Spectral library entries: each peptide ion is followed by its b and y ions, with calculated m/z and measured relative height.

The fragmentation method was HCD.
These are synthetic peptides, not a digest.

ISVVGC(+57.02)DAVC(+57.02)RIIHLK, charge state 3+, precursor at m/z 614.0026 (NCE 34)
(147.113, 23) [y1]
(201.123, 31) [b2]
(260.197, 24) [y2]
(300.192, 8) [b3]
(397.256, 28) [y3]
(510.340, 6) [y4]
(519.816, 2) [y8++]
(555.334, 18) [y9++]
(609.292, 2) [b11++]
(612.848, 3) [y10++]
(692.863, 12) [y11++]
(721.374, 100) [y12++]
(722.376, 14) [b13++]
(770.908, 74) [y13++]
(790.905, 5) [b14++]
(820.442, 38) [y14++]
(847.447, 2) [b15++]
(863.958, 56) [y15++]
(939.556, 10) [y7]
(1038.624, 5) [y8]
(1109.661, 8) [y9]
(1217.577, 3) [b11]
(1224.688, 5) [y10]
(1330.661, 10) [b12]
(1441.740, 7) [y12]

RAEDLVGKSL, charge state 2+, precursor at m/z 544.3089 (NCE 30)
(132.102, 5) [y1]
(219.134, 27) [y2]
(342.687, 1) [b6++]
(347.229, 9) [y3]
(357.188, 2) [b3]
(371.198, 1) [b7++]
(404.250, 20) [y4]
(435.246, 8) [b8++]
(472.215, 23) [b4]
(478.762, 72) [b9++]
(503.319, 3) [y5]
(585.299, 25) [b5]
(616.403, 5) [y6]
(684.367, 100) [b6]
(741.389, 61) [b7]
(869.484, 35) [b8]

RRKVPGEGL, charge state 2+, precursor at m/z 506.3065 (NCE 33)
(132.102, 11) [y1]
(189.123, 18) [y2]
(270.690, 8) [b4++]
(313.210, 14) [b2]
(347.727, 11) [b6++]
(412.248, 100) [b7++]
(440.759, 38) [b8++]
(472.240, 99) [y5]
(540.373, 27) [b4]
(571.309, 14) [y6]

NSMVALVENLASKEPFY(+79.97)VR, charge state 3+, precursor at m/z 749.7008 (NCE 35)
(175.119, 19) [y1]
(202.082, 36) [b2]
(333.123, 50) [b3]
(381.173, 6) [y5++]
(432.191, 4) [b4]
(517.217, 4) [y3]
(588.776, 3) [y9++]
(645.318, 3) [y10++]
(664.285, 8) [y4]
(702.340, 5) [y11++]
(761.338, 100) [y5]
(766.861, 3) [y12++]
(816.395, 17) [y13++]
(872.937, 13) [y14++]
(890.381, 12) [y6]
(908.456, 19) [y15++]
(957.990, 4) [y16++]
(1018.476, 16) [y7]
(1105.508, 37) [y8]
(1176.545, 39) [y9]
(1289.629, 9) [y10]
(1403.672, 10) [y11]
(1532.714, 4) [y12]

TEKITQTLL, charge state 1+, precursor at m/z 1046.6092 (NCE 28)
(359.193, 22) [b3]
(472.277, 80) [b4]
(573.324, 43) [b5]
(701.383, 47) [b6]
(802.430, 74) [b7]
(816.519, 30) [y7]
(915.515, 100) [b8]

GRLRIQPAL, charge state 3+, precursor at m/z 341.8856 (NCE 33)
(132.102, 13) [y1]
(214.130, 2) [b2]
(242.161, 18) [b4++]
(298.703, 9) [b5++]
(362.732, 100) [b6++]
(411.259, 13) [b7++]
(446.777, 5) [b8++]
(483.315, 2) [b4]
(596.399, 4) [b5]
(724.458, 1) [b6]
(821.510, 3) [b7]

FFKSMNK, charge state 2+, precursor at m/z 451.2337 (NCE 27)
(147.113, 13) [y1]
(261.156, 11) [y2]
(295.144, 19) [b2]
(304.165, 11) [y5++]
(377.699, 28) [y6++]
(392.196, 6) [y3]
(423.239, 3) [b3]
(479.228, 51) [y4]
(510.271, 4) [b4]
(607.323, 100) [y5]
(641.312, 3) [b5]
(754.392, 34) [y6]

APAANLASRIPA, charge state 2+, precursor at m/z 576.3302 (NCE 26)
(169.097, 28) [b2]
(187.108, 100) [y2]
(240.134, 34) [b3]
(300.192, 6) [y3]
(311.171, 28) [b4]
(425.214, 15) [b5]
(426.738, 59) [b9++]
(456.293, 8) [y4]
(483.280, 60) [b10++]
(531.806, 10) [b11++]
(538.298, 19) [b6]
(540.812, 71) [y11++]
(543.325, 32) [y5]
(609.336, 5) [b7]
(614.362, 80) [y6]
(696.367, 1) [b8]
(727.446, 38) [y7]
(841.489, 60) [y8]
(852.469, 20) [b9]
(912.526, 43) [y9]
(965.553, 98) [b10]
(983.563, 44) [y10]
(1080.616, 3) [y11]